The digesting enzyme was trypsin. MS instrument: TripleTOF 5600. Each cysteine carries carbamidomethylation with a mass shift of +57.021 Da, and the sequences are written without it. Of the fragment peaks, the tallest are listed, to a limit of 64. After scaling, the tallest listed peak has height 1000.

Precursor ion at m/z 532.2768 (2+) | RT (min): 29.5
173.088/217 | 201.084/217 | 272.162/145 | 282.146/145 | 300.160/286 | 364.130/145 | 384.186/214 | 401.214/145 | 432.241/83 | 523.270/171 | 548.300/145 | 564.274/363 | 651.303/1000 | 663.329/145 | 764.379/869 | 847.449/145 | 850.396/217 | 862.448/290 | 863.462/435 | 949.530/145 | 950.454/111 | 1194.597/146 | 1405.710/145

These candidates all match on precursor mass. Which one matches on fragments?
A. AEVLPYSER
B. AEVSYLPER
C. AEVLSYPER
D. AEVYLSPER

Option C.

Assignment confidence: secure
Explained peaks: 401.214 (y3), 564.274 (y4), 651.303 (y5), 764.379 (y6), 863.462 (y7), 432.241 (y7++), 201.084 (b2), 300.160 (b3), 663.329 (b6), 384.186 (y3-NH3), 282.146 (b3-H2O), 173.088 (a2), 272.162 (a3), 523.270 (p-H2O++)